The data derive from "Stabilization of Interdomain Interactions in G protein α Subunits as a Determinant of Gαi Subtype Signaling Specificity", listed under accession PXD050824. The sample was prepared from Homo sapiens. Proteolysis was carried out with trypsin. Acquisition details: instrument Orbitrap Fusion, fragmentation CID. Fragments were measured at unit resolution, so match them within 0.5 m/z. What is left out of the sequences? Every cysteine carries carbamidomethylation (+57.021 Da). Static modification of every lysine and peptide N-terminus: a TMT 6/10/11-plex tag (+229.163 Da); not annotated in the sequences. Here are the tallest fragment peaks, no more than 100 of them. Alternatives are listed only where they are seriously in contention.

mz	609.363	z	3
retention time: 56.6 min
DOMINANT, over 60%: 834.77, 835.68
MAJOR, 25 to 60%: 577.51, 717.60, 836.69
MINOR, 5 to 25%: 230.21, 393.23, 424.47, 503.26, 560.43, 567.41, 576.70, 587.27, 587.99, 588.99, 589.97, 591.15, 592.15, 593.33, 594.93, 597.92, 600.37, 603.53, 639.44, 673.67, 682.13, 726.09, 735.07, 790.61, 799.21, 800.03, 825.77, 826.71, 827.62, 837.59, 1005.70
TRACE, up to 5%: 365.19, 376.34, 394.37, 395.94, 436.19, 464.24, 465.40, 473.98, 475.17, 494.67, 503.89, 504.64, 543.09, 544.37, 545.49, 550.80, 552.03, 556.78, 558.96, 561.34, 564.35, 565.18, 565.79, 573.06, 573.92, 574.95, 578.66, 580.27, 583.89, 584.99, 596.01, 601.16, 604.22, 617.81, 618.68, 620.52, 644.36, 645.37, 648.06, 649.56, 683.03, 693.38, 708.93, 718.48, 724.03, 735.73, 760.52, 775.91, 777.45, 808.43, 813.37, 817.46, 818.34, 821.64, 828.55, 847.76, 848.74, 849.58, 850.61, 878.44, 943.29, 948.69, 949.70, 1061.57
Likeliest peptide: YAQTQGTGGKK (firm)
PTMs: only the fixed ones | Theoretical neutral mass: 1825.0666 Da | Intensity explained: 12% | Backbone bonds with an ion: 7 of 10 | From protein: Methionine synthase (MTR, Q99707) | Residues: 649-659 | Taxon: Homo sapiens | Observed mass: 1825.067 Da
Peak labels:
* 717.60 = y10++
* 603.53 = parent-H2O+++
* 393.23 = b1
* 790.61 = y3
* 1005.70 = y6
* 464.24 = b2
* 365.19 = a1
* 693.38 = b4
* 376.34 = y1
* 394.37 = b1 iso1
* 878.44 = b6
* 564.35 = a3
* 948.69 = y5